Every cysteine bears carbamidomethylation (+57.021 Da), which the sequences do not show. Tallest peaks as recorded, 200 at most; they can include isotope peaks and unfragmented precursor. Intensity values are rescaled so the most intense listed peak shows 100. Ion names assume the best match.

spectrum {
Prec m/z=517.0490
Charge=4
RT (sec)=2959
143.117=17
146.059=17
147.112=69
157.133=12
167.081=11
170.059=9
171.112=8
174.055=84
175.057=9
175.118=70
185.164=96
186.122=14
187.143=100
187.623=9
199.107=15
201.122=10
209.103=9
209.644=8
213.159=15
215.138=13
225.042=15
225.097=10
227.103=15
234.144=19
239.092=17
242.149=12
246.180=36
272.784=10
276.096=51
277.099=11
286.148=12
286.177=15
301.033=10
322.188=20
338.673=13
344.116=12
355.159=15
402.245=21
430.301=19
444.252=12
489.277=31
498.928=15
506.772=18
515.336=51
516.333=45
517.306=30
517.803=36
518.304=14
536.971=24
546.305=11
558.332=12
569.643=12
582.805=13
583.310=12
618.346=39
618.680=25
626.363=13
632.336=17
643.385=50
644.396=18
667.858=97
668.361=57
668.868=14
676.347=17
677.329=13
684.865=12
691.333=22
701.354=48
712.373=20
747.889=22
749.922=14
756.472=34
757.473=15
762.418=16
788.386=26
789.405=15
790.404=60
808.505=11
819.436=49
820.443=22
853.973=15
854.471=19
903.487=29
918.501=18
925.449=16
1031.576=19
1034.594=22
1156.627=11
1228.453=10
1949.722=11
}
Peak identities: 147.112 y1, 246.180 y2, 430.301 y4, 808.505 y7, 1034.594 y9, 618.346 y15+++, 213.159 b2, 790.404 b6, 903.487 b7, 1031.576 b8, 749.922 b12++, 569.643 b14+++, 918.501 y15-NH3++, 684.865 b11-NH3++, 185.164 a2, 322.188 internal LHA, 355.159 internal PEQ, 618.680 y15+++ isotope
Best match: LVYREELKPEQLHALVK
Chance of being right: 99%
Elemental formula: C95H157N25O26
Share of listed intensity explained: 24%
Backbone bonds with an ion: 10 of 16
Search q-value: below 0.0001

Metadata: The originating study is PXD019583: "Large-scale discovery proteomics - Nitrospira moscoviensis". Sample source (organism): Nitrospira moscoviensis. Experimental condition: run type: fraction series; strain: M-1; genome: NZ_CP011801.1; material: cells; medium: NOB mineral salts medium with nitrite; setting: membrane bioreactor, steady state; extract: soluble protein fraction, high pH reversed-phase fractionated; fraction: high pH fraction 6. enzyme=trypsin. Analysis was carried out on Q Exactive.